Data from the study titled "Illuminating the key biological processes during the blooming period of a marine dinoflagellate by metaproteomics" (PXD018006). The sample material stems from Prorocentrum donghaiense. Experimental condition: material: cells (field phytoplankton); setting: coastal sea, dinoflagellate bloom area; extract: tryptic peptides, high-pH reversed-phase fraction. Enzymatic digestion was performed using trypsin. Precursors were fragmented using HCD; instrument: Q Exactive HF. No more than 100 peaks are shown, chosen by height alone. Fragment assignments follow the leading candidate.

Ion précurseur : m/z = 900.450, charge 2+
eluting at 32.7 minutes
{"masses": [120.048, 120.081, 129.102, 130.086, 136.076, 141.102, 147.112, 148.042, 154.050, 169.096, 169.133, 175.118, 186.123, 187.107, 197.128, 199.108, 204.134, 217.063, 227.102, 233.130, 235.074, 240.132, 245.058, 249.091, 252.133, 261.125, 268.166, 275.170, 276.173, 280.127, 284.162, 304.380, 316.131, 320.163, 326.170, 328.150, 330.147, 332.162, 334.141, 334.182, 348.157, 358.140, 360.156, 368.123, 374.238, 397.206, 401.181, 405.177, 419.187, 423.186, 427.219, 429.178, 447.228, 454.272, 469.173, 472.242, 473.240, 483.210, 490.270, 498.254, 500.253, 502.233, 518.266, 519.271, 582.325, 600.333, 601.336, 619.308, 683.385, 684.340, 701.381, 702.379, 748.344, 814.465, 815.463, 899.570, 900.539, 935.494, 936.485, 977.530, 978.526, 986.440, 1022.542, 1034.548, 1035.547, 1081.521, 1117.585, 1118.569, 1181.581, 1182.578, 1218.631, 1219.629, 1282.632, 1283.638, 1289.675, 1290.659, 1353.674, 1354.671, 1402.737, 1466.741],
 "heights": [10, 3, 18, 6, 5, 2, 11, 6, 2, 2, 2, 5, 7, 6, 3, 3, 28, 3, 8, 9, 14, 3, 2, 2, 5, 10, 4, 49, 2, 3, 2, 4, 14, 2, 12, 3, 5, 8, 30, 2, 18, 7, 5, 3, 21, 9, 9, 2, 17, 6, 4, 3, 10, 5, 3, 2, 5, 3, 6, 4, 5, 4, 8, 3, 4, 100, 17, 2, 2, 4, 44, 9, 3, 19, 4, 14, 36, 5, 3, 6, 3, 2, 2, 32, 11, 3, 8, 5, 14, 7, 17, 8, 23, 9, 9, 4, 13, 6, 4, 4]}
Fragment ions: 147.11 [y1 +K], 204.13 [y2 +G], 275.17 [y3 +A], 374.24 [y4 +V], 600.33 [y6 +PE], 701.38 [y7 +T], 814.47 [y8 +I], 977.53 [y9 +Y], 1034.55 [y10 +G], 1181.58 [y11 +M(+15.99)], 1282.63 [y12 +T], 1353.67 [y13 +A], 1466.74 [y14 +L], 187.11 [b2 +VS], 334.14 [b3 +M(+15.99)], 447.23 [b4 +L], 518.27 [b5 +A], 619.31 [b6 +T], 986.44 [b9 +M(+15.99)GY], 129.10 [y1-H2O], 130.09 [y1-NH3], 186.12 [y2-H2O], 582.33 [y6-H2O], 1117.59 [y11-CH4SO], 1218.63 [y12-CH4SO], 1289.68 [y13-CH4SO], 169.10 [b2-H2O], 316.13 [b3-H2O], 500.25 [b5-H2O], 748.34 [b7-H2O], 490.27 [a5], 199.11 [internal TP], 217.06 [internal SM(+15.99)-H2O], 227.10 [internal PE], 233.13 [internal M(+15.99)L-CO], 235.07 [internal SM(+15.99)], 249.09 [internal TM(+15.99)], 261.13 [internal M(+15.99)L], 326.17 [internal PEV], 328.15 [internal TPE], 330.15 [internal SM(+15.99)L-H2O], 332.16 [internal M(+15.99)LA], 348.16 [internal SM(+15.99)L], 397.21 [internal PEVA], 427.22 [internal TPEV], 469.17 [internal TM(+15.99)GY], 136.08 [Imm-Y], 276.17 [y3 13C], 519.27 [b5 13C], 601.34 [y6 13C], 702.38 [y7 13C], 815.46 [y8 13C], 978.53 [y9 13C], 1035.55 [y10 13C], 1182.58 [y11 13C], 1219.63 [y12-CH4SO 13C], 1283.64 [y12 13C], 1354.67 [y13 13C]
Putative IDs:
#1 VSM(+15.99)LATM(+15.99)GYITPEVAGK: 99%
Mods: oxidation on M3 and oxidation on M7 | Elemental formula: C78H130N18O26S2 | Calculated mass: 1798.8845 Da | Explained intensity: 77% | Backbone bonds with an ion: 14 of 16 | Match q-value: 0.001 | Measured neutral mass: 1798.885 Da | Residues the ladder does not order: V1-S2, P12-E13